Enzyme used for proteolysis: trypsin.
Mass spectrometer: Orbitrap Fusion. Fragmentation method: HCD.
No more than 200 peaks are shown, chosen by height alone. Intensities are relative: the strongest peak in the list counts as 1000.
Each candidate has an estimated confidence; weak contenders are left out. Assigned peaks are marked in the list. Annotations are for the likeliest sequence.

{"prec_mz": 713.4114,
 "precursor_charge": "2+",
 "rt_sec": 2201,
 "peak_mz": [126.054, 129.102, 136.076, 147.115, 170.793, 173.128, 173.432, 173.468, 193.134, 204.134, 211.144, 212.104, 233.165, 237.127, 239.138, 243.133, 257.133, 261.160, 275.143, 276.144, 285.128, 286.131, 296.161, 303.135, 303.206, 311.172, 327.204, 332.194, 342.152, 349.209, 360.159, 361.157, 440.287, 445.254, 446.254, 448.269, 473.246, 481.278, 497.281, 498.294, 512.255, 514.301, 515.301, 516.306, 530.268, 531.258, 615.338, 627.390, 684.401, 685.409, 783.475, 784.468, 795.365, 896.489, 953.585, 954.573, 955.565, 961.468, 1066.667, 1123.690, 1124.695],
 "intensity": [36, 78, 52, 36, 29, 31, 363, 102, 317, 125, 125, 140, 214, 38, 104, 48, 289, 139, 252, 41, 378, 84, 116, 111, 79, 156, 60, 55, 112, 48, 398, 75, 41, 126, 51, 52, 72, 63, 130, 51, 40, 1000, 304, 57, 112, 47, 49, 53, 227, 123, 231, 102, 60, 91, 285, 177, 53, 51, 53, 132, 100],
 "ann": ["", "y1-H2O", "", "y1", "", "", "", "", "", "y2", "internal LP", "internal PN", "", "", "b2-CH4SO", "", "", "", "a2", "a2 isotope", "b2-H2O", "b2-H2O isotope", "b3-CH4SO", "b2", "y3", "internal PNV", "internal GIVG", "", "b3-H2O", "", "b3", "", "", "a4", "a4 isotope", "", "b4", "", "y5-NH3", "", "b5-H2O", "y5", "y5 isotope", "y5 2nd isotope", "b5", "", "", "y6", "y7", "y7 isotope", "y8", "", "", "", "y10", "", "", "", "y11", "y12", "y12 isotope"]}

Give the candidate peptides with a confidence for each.
[Acetyl]-M[Oxidation]IGIGIVGLPNVGK [high, 99%]

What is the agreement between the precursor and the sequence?
The m/z calculates to 713.4103, so the error is +1.5 ppm.

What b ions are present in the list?
b2, b3, b4 and b5.

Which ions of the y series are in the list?
y1, y2, y3, y5, y6, y7, y8, y10, y11 and y12.